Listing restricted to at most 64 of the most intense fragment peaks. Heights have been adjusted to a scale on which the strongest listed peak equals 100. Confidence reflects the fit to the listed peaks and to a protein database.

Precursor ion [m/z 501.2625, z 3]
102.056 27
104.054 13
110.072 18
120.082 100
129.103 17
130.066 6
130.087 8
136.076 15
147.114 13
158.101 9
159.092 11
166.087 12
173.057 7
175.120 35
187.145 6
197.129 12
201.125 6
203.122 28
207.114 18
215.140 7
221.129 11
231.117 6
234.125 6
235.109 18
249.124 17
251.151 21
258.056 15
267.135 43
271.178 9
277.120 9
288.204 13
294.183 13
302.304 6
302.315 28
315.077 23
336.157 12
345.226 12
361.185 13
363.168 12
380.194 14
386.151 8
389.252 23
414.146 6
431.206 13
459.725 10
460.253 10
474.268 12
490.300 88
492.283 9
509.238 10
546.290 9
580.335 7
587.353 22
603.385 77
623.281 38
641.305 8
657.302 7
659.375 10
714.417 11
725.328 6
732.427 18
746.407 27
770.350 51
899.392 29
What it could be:
1) LHEENFEITTLR - 0.99
Formula: C66H104N18O22 | Precursor mass error: +5.6 ppm | Bonds covered: 10 of 11 | Protein: CCA tRNA nucleotidyltransferase 1, mitochondrial (TRNT1, A0A3Q1MPE4) | Organism: Bos taurus | Order taken from the database: L1-H2
Fragment matches: 120.082 imm F; 490.300 y4; 603.385 y5; 770.350 b6; 623.281 b5; 175.120 y1; 899.392 b7; 102.056 imm E; 389.252 y3; 251.151 b2; 110.072 imm H; 732.427 y6; 249.124 FE-CO internal; 380.194 b3; 288.204 y2; 197.129 IT-H2O internal; 714.417 y6-H2O; 509.238 b4; 277.120 FE internal; 271.178 y2-NH3; 215.140 IT internal; 187.145 IT-CO internal

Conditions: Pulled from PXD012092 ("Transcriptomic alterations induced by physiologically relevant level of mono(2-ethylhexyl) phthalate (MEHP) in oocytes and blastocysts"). Taxonomy: Bos taurus. Sample conditions: material: in vitro matured oocytes (pool of 200). Protease used: trypsin. Acquisition instrument: Q Exactive.